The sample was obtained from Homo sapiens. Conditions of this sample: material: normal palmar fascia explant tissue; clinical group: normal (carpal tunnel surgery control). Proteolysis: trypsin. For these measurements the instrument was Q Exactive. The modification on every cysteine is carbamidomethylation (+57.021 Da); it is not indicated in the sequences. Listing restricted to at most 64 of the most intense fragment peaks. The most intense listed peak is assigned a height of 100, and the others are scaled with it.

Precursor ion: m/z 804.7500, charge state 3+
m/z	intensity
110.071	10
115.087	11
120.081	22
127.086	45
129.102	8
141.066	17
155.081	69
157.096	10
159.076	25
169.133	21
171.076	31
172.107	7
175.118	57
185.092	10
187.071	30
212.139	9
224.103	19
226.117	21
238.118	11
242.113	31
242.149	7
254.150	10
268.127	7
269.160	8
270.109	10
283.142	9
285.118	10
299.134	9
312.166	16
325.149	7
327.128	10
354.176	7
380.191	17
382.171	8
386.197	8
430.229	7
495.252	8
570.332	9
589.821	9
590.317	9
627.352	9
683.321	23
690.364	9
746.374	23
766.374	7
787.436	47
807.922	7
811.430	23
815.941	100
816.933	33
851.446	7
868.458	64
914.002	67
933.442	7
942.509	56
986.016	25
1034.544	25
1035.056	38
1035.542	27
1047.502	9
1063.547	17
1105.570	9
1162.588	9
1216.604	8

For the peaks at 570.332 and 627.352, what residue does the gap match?
Gap 57.020: glycine (G), residue mass 57.021.

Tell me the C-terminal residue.
R (arginine).

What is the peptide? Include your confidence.
GETGPSGPVGPAGAVGPRGPSGPQGIR
Conf.: 99%

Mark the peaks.
127.086 int GP-CO, 129.102 int VG-CO, 155.081 int GP, 157.096 int VG, 159.076 a2, 175.118 y1, 185.092 int PS, 187.071 b2, 224.103 int GPS-H2O, 226.117 int PQ, 242.113 int GPS, 254.150 int GPV, 270.109 b3-H2O, 299.134 int GPSG, 327.128 b4-H2O, 495.252 int PSGPVG, 570.332 y5, 589.821 y12++, 627.352 y6, 787.436 y17++, 811.430 y8, 815.941 y18++, 851.446 y9-NH3, 868.458 y9, 914.002 y20++, 942.509 y21++, 986.016 y22++, 1034.544 y23++, 1216.604 b15-H2O